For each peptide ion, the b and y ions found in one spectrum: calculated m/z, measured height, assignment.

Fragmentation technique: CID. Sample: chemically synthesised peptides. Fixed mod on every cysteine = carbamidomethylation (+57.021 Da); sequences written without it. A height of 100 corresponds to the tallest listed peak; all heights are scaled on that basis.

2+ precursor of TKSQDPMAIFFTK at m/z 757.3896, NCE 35
- [1367.666, 12] b(12)
- [1284.629, 59] y(11)
- [1266.619, 15] b(11)
- [1197.597, 12] y(10)
- [1119.550, 5] b(10)
- [1069.539, 17] y(9)
- [972.482, 15] b(9)
- [954.512, 100] y(8)
- [859.398, 5] b(8)
- [788.361, 7] b(7)
- [726.419, 56] y(6)
- [706.866, 10] y(12)²⁺
- [655.381, 5] y(5)
- [642.818, 5] y(11)²⁺
- [560.267, 44] b(5)
- [542.297, 17] y(4)
- [445.241, 2] b(4)
- [395.229, 2] y(3)
- [317.182, 2] b(3)
- [230.150, 7] b(2)

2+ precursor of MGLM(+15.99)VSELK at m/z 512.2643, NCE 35
- [892.481, 100] y(8)
- [877.416, 26] b(8)
- [835.459, 25] y(7)
- [764.332, 26] b(7)
- [722.375, 76] y(6)
- [635.289, 10] b(6)
- [575.340, 71] y(5)
- [548.257, 22] b(5)
- [476.271, 67] y(4)
- [449.189, 36] b(4)
- [446.744, 14] y(8)²⁺
- [418.233, 68] y(7)²⁺
- [389.239, 21] y(3)
- [361.691, 4] y(6)²⁺
- [302.153, 26] b(3)
- [288.174, 1] y(5)²⁺
- [260.197, 38] y(2)
- [189.069, 18] b(2)
- [147.113, 4] y(1)

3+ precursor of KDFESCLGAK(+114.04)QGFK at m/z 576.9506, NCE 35
- [1250.583, 1] b(10)
- [1209.604, 1] y(10)
- [1122.572, 2] y(9)
- [1008.445, 15] b(9)
- [962.542, 13] y(8)
- [937.408, 17] b(8)
- [880.387, 29] b(7)
- [849.458, 100] y(7)
- [800.875, 74] y(13)²⁺
- [792.436, 82] y(6)
- [791.870, 20] b(13)²⁺
- [767.303, 54] b(6)
- [743.361, 49] y(12)²⁺
- [721.399, 50] y(5)
- [718.335, 18] b(12)²⁺
- [689.825, 9] b(11)²⁺
- [669.827, 13] y(11)²⁺
- [625.795, 12] b(10)²⁺
- [607.272, 11] b(5)
- [605.306, 26] y(10)²⁺
- [561.790, 9] y(9)²⁺
- [520.240, 22] b(4)
- [504.726, 15] b(9)²⁺
- [481.775, 28] y(8)²⁺
- [479.261, 36] y(4)
- [469.208, 13] b(8)²⁺
- [440.697, 6] b(7)²⁺
- [425.233, 50] y(7)²⁺
- [396.722, 20] y(6)²⁺
- [391.198, 21] b(3)
- [384.155, 3] b(6)²⁺
- [361.203, 12] y(5)²⁺
- [351.203, 25] y(3)
- [304.140, 4] b(5)²⁺
- [294.181, 10] y(2)
- [260.624, 1] b(4)²⁺
- [244.129, 5] b(2)
- [240.134, 1] y(4)²⁺

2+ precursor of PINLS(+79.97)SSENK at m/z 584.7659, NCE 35
- [1071.472, 2] y(9)
- [1022.419, 2] b(9)
- [958.388, 16] y(8)
- [908.376, 3] b(8)
- [844.345, 6] y(7)
- [779.333, 6] b(7)
- [731.261, 5] y(6)
- [564.262, 1] y(5)
- [536.240, 100] y(9)²⁺
- [479.698, 1] y(8)²⁺
- [477.230, 5] y(4)
- [438.271, 16] b(4)
- [390.198, 2] y(3)
- [325.187, 10] b(3)
- [282.635, 1] y(5)²⁺
- [261.156, 5] y(2)
- [211.144, 6] b(2)

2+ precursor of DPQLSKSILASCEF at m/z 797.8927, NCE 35
- [1300.657, 8] b(12)
- [1254.640, 4] y(11)
- [1141.556, 33] y(10)
- [1140.626, 29] b(11)
- [1054.524, 42] y(9)
- [1053.594, 100] b(10)
- [982.557, 69] b(9)
- [926.429, 6] y(8)
- [869.473, 27] b(8)
- [839.397, 5] y(7)
- [756.389, 6] b(7)
- [740.379, 9] y(13)²⁺
- [726.313, 35] y(6)
- [715.353, 37] b(13)²⁺
- [691.853, 6] y(12)²⁺
- [669.357, 12] b(6)
- [650.832, 8] b(12)²⁺
- [627.824, 2] y(11)²⁺
- [613.229, 32] y(5)
- [571.282, 2] y(10)²⁺
- [570.817, 2] b(11)²⁺
- [542.192, 41] y(4)
- [541.262, 8] b(5)
- [527.301, 4] b(10)²⁺
- [455.159, 20] y(3)
- [454.230, 10] b(4)
- [378.698, 2] b(7)²⁺
- [341.146, 3] b(3)
- [295.129, 5] y(2)

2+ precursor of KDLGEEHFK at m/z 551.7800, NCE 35
- [974.458, 57] y(8)
- [956.447, 31] b(8)
- [859.431, 36] y(7)
- [809.379, 23] b(7)
- [746.347, 21] y(6)
- [689.325, 4] y(5)
- [672.320, 9] b(6)
- [560.283, 8] y(4)
- [543.277, 100] b(5)
- [487.733, 17] y(8)²⁺
- [478.727, 9] b(8)²⁺
- [431.240, 10] y(3)
- [430.219, 6] y(7)²⁺
- [414.235, 7] b(4)
- [405.193, 9] b(7)²⁺
- [373.677, 2] y(6)²⁺
- [357.213, 5] b(3)
- [294.181, 10] y(2)
- [244.129, 9] b(2)

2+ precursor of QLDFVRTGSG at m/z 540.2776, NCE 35
- [951.489, 1] y(9)
- [917.484, 1] b(8)
- [860.462, 2] b(7)
- [838.405, 45] y(8)
- [759.415, 6] b(6)
- [723.378, 19] y(7)
- [603.314, 7] b(5)
- [576.310, 53] y(6)
- [504.245, 9] b(4)
- [502.762, 8] b(9)²⁺
- [477.242, 100] y(5)
- [476.248, 6] y(9)²⁺
- [459.246, 29] b(8)²⁺
- [430.735, 2] b(7)²⁺
- [419.706, 8] y(8)²⁺
- [380.211, 1] b(6)²⁺
- [362.193, 6] y(7)²⁺
- [357.177, 5] b(3)
- [321.140, 9] y(4)
- [288.659, 2] y(6)²⁺
- [242.150, 9] b(2)
- [220.093, 2] y(3)
- [163.071, 2] y(2)

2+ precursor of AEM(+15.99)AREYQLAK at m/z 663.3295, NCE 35
- [1179.546, 100] b(10)
- [1125.572, 3] y(9)
- [1108.509, 66] b(9)
- [995.425, 55] b(8)
- [978.537, 12] y(8)
- [907.500, 4] y(7)
- [867.367, 20] b(7)
- [751.398, 11] y(6)
- [704.303, 24] b(6)
- [627.811, 6] y(10)²⁺
- [622.356, 43] y(5)
- [590.277, 17] b(10)²⁺
- [575.261, 9] b(5)
- [563.290, 58] y(9)²⁺
- [554.758, 50] b(9)²⁺
- [498.216, 37] b(8)²⁺
- [489.772, 8] y(8)²⁺
- [459.293, 7] y(4)
- [454.253, 5] y(7)²⁺
- [434.187, 2] b(7)²⁺
- [419.159, 2] b(4)
- [376.203, 2] y(6)²⁺
- [352.655, 2] b(6)²⁺
- [348.122, 8] b(3)
- [331.234, 21] y(3)
- [218.150, 21] y(2)
- [201.087, 2] b(2)

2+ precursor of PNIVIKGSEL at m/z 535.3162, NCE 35
- [972.572, 13] y(9)
- [938.531, 8] b(9)
- [858.529, 50] y(8)
- [809.488, 5] b(8)
- [745.445, 100] y(7)
- [722.456, 2] b(7)
- [665.434, 6] b(6)
- [646.377, 74] y(6)
- [486.790, 2] y(9)²⁺
- [469.769, 58] b(9)²⁺
- [424.255, 35] b(4)
- [405.198, 7] y(4)
- [348.177, 1] y(3)
- [325.187, 57] b(3)
- [261.145, 2] y(2)
- [212.103, 62] b(2)

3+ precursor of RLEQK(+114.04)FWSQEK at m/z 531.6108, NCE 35
- [1066.532, 1] y(7)
- [916.500, 4] b(6)
- [824.394, 44] y(6)
- [769.432, 12] b(5)
- [723.860, 9] b(10)²⁺
- [677.325, 100] y(5)
- [659.339, 12] b(9)²⁺
- [597.799, 4] y(8)²⁺
- [595.309, 7] b(8)²⁺
- [551.793, 32] b(7)²⁺
- [527.294, 11] b(4)
- [491.246, 62] y(4)
- [458.754, 37] b(6)²⁺
- [412.701, 10] y(6)²⁺
- [404.214, 7] y(3)
- [399.235, 35] b(3)
- [385.219, 28] b(5)²⁺
- [339.166, 4] y(5)²⁺
- [276.155, 5] y(2)
- [270.192, 12] b(2)